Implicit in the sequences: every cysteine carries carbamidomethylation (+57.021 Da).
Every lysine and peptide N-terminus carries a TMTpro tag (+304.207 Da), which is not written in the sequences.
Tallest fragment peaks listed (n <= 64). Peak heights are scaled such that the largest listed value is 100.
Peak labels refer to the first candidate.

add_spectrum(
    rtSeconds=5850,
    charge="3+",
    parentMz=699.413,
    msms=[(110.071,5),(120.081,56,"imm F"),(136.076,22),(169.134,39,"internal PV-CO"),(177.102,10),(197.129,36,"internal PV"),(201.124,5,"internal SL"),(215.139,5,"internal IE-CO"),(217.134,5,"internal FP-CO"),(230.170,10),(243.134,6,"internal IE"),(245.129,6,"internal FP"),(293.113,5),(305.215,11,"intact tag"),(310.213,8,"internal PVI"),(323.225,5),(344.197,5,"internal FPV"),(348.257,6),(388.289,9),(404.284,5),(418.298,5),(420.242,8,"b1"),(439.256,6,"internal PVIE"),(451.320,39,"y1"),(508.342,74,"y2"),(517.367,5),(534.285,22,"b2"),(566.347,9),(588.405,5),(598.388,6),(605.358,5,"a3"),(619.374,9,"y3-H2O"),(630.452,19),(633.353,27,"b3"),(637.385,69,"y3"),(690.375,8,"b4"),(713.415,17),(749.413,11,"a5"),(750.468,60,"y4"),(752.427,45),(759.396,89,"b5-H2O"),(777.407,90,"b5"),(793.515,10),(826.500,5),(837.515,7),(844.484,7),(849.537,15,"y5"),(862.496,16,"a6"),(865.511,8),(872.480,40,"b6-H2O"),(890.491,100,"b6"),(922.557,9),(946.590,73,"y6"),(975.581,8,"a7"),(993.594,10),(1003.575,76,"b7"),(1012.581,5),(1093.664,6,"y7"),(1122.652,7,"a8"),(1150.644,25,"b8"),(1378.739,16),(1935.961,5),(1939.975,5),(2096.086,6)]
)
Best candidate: DNVGSLLFPVIEGK
Estimated confidence: very strong, 99%
Other contenders: -
Mods: only the fixed ones | Calculated mass: 2095.2174 Da | Matched intensity: 79% | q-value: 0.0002 | From protein: Similar to GPI7 (Predicted) (Pigg, A6KPG3) | Position in protein: 329-342 | Organism: Rattus norvegicus

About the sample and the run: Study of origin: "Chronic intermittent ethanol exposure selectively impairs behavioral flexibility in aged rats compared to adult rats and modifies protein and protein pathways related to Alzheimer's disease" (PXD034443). Species sampled: Rattus norvegicus. Proteolytic enzyme: trypsin. Mass spectrometer used: Q Exactive HF.